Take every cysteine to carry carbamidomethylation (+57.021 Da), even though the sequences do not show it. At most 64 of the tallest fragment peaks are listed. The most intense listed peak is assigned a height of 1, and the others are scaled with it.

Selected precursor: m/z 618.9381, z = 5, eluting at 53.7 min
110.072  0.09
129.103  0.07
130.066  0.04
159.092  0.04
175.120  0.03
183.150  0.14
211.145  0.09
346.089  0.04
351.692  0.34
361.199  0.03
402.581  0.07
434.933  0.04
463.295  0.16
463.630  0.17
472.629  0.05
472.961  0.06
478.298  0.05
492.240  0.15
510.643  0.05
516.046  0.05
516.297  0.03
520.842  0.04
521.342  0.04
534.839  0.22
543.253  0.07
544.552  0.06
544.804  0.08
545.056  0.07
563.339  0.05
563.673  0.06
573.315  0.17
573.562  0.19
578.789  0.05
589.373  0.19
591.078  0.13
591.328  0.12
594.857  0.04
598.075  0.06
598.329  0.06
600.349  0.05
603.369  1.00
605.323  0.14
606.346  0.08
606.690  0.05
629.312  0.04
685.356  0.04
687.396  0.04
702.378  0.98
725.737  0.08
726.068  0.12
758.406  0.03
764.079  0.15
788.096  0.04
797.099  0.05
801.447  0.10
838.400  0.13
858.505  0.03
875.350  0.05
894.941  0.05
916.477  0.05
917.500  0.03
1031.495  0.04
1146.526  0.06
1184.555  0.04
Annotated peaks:
| m/z | ion |
|---|---|
| 175.120 | y(1) |
| 361.199 | y(2) |
| 492.240 | y(3) |
| 605.323 | y(4) |
| 702.378 | y(5) |
| 351.692 | y(5)++ |
| 801.447 | y(6) |
| 916.477 | y(7) |
| 1031.495 | y(8) |
| 1146.526 | y(9) |
| 838.400 | y(14)++ |
| 894.941 | y(15)++ |
| 629.312 | y(16)+++ |
| 788.096 | y(20)+++ |
| 478.298 | b(8)++ |
| 534.839 | b(9)++ |
| 603.369 | b(10)++ |
| 402.581 | b(10)+++ |
| 434.933 | b(11)+++ |
| 472.629 | b(12)+++ |
| 510.643 | b(14)+++ |
| 858.505 | b(15)++ |
| 606.346 | b(16)+++ |
| 687.396 | b(18)+++ |
| 725.737 | b(19)+++ |
| 764.079 | b(20)+++ |
| 797.099 | b(21)+++ |
| 685.356 | y(5)-NH3 |
| 594.857 | b(10)-NH3++ |
| 183.150 | internal PL-CO |
| 211.145 | internal PL |
| 346.089 | internal DDD |
| 110.072 | H immonium |
| 159.092 | W immonium |
| 472.961 | b(12)+++ 13C |
| 726.068 | b(19)+++ 13C |
ID: GYRRPVLLLHPLGGWTKDDDVPLMWR
Conf.: near certain, 99%
Modifications: none | Elemental formula: C143H220N40O35S | Monoisotopic mass: 3089.6385 Da | From protein: Bifunctional 3'-phosphoadenosine 5'-phosphosulfate synthase 1 (PAPSS1, O43252) | Position in protein: 443-468 | Neutral mass: 3089.654 Da | Residues the ladder does not order: G1-V6

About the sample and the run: organism=Homo sapiens. Proteolytic enzyme: trypsin. Fragmentation by HCD.